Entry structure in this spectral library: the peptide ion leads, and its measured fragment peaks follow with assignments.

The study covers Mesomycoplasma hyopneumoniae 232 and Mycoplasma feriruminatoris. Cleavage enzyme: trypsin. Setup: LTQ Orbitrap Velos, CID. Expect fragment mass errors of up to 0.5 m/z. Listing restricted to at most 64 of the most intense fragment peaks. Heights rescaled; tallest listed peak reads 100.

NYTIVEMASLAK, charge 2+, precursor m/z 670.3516
(250.10,16) <a2>
(261.10,10) <b2-NH3>
(278.14,21) <b2>
(317.15,10)
(361.13,33) <b3-H2O>
(379.16,14) <b3>
(418.28,22) <y4>
(474.22,32) <b4-H2O>
(489.39,11) <y5>
(492.25,8) <b4>
(522.84,17)
(573.22,11)
(574.36,7)
(583.35,9)
(591.42,12) <b5>
(592.73,7)
(609.32,6)
(610.18,8)
(612.10,6)
(615.17,16)
(618.39,9)
(620.45,28) <y6>
(621.43,6) <y6 13C>
(634.30,7)
(637.76,7)
(638.83,11)
(639.77,8)
(642.30,6)
(696.55,6)
(715.21,9)
(745.48,6)
(749.57,51) <y7>
(750.58,8) <y7 13C>
(760.03,6)
(765.53,13)
(767.49,7)
(775.10,6)
(788.80,6)
(798.33,10)
(809.33,6)
(816.92,6)
(821.71,10)
(826.80,6)
(827.61,6)
(834.76,7)
(848.54,100) <y8>
(849.49,21) <y8 13C>
(850.64,8)
(852.55,17)
(854.48,8)
(860.64,12)
(904.31,7)
(905.52,9) <b8-NH3>
(914.65,8)
(922.51,20) <b8>
(923.61,6) <b8 13C>
(961.63,59) <y9>
(962.62,15) <y9 13C>
(965.63,8)
(1044.78,12)
(1062.66,73) <y10>
(1063.71,19) <y10 13C>
(1193.71,9) <b11>
(1194.71,10)
Certainty: very high

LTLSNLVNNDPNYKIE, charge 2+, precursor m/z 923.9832
(389.18,20) <y3>
(494.24,13)
(503.27,21)
(511.29,18) <b5-H2O>
(552.32,11) <y4>
(598.37,10)
(610.32,12)
(616.35,22)
(624.39,9) <b6-H2O>
(625.37,14) <b6-NH3>
(642.41,14) <b6>
(706.46,18)
(715.33,9)
(718.40,13)
(723.45,20) <b7-H2O>
(724.42,20)
(729.69,9)
(730.55,10)
(741.47,19) <b7>
(743.37,11)
(763.43,100) <y6>
(764.43,40) <y6 13C>
(776.91,18)
(785.18,14)
(794.54,9)
(817.09,18) <y14++>
(828.54,10)
(833.21,20)
(836.69,13)
(837.48,9)
(838.54,9)
(841.74,35)
(842.60,11)
(846.43,25)
(847.44,10)
(850.67,39) <b15++>
(851.55,10)
(855.80,11)
(874.22,10)
(878.42,26) <y7>
(879.45,14) <y7 13C>
(959.53,12)
(969.50,16) <b9>
(992.57,20) <y8>
(993.63,11) <y8 13C>
(1058.57,9)
(1067.56,18) <b10-NH3>
(1068.57,12) <b10-NH3 13C>
(1084.53,63) <b10>
(1085.56,27) <b10 13C>
(1106.52,92) <y9>
(1107.54,51) <y9 13C>
(1108.56,10)
(1205.58,46) <y10>
(1206.67,25) <y10 13C>
(1295.67,10) <b12>
(1318.76,11) <y11>
(1424.86,9)
(1441.74,20) <b13-NH3>
(1442.80,16) <b13-NH3 13C>
(1458.76,35) <b13>
(1459.86,24) <b13 13C>
(1520.91,9)
(1587.01,9)
Certainty: very high